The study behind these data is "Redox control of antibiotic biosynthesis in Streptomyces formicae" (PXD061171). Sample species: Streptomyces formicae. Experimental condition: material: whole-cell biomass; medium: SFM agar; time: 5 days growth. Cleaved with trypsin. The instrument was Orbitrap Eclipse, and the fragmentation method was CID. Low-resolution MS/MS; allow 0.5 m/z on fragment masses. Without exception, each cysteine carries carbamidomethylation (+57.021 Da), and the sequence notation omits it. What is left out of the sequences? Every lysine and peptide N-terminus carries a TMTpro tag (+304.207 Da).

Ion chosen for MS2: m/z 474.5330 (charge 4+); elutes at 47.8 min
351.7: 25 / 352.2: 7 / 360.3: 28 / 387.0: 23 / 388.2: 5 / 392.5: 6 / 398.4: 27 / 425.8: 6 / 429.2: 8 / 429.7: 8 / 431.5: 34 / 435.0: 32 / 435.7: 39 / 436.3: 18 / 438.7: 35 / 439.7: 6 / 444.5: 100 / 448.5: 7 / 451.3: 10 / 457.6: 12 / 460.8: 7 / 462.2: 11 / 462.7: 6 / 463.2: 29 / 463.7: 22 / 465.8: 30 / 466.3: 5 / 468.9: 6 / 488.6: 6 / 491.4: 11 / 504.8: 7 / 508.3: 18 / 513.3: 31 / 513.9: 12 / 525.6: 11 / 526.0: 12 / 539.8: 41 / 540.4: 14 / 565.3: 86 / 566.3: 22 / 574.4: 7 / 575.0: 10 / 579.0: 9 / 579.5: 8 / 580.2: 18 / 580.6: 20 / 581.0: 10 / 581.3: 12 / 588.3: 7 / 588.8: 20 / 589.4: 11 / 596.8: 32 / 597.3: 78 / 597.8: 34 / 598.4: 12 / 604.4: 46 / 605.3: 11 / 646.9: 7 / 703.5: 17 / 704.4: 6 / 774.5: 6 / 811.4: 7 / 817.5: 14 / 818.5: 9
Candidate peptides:
1. VSIVNHAPAHGGK [99%]
Calculated monoisotopic mass: 1894.1034 Da | Precursor error: -0.3 ppm | Matched intensity: 46% | Bond coverage: 9 of 12 | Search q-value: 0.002 | Observed mass: 1894.103 Da
Ion assignments:
351.7: 25 n/a / 352.2: 7 n/a / 360.3: 28 n/a / 387.0: 23 n/a / 388.2: 5 n/a / 392.5: 6 n/a / 398.4: 27 n/a / 425.8: 6 n/a / 429.2: 8 n/a / 429.7: 8 n/a / 431.5: 34 y(10)+++ / 435.0: 32 n/a / 435.7: 39 y(6)++ / 436.3: 18 n/a / 438.7: 35 n/a / 439.7: 6 n/a / 444.5: 100 b(10)+++ / 448.5: 7 n/a / 451.3: 10 y(1)+ / 457.6: 12 n/a / 460.8: 7 n/a / 462.2: 11 n/a / 462.7: 6 n/a / 463.2: 29 n/a / 463.7: 22 n/a / 465.8: 30 n/a / 466.3: 5 n/a / 468.9: 6 n/a / 488.6: 6 n/a / 491.4: 11 b(2)+ / 504.8: 7 n/a / 508.3: 18 y(2)+ / 513.3: 31 b(7)++ / 513.9: 12 n/a / 525.6: 11 n/a / 526.0: 12 n/a / 539.8: 41 y(8)++ / 540.4: 14 n/a / 565.3: 86 y(3)+ / 566.3: 22 y(3)+ isotope / 574.4: 7 n/a / 575.0: 10 n/a / 579.0: 9 n/a / 579.5: 8 n/a / 580.2: 18 n/a / 580.6: 20 n/a / 581.0: 10 n/a / 581.3: 12 n/a / 588.3: 7 n/a / 588.8: 20 n/a / 589.4: 11 n/a / 596.8: 32 y(9)++ / 597.3: 78 n/a / 597.8: 34 b(9)++ / 598.4: 12 n/a / 604.4: 46 b(3)+ / 605.3: 11 b(3)+ isotope / 646.9: 7 n/a / 703.5: 17 b(4)+ / 704.4: 6 b(4)+ isotope / 774.5: 6 n/a / 811.4: 7 n/a / 817.5: 14 b(5)+ / 818.5: 9 b(5)+ isotope